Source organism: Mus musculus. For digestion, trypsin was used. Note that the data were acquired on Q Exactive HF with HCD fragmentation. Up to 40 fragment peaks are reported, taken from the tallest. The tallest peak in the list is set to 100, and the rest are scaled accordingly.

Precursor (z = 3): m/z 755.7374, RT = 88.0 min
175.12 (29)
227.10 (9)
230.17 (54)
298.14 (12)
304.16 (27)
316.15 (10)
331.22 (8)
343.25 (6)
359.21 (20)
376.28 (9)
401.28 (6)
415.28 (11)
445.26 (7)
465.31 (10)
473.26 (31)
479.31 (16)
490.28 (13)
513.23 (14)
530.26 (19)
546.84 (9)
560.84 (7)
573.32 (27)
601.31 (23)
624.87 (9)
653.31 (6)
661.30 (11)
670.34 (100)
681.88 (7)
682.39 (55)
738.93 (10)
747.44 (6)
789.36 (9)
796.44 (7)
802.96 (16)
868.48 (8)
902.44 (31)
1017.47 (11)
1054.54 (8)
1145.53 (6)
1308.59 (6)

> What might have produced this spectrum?
(+229.16)-LK(+229.16)EQYQDLQMPEER
ID confidence: 99%
Other candidates: none close

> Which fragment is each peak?
175.12 y1, 227.10 internal-PE, 230.17 intact tag, 304.16 y2, 343.25 b1, 415.28 b3++, 479.31 b4++, 513.23 y4-NH3, 530.26 y4, 560.84 b5++, 624.87 b6++, 661.30 y5, 682.39 b7++, 738.93 b8++, 789.36 y6, 802.96 b9++, 868.48 b10++, 902.44 y7, 1017.47 y8, 1145.53 y9, 1308.59 y10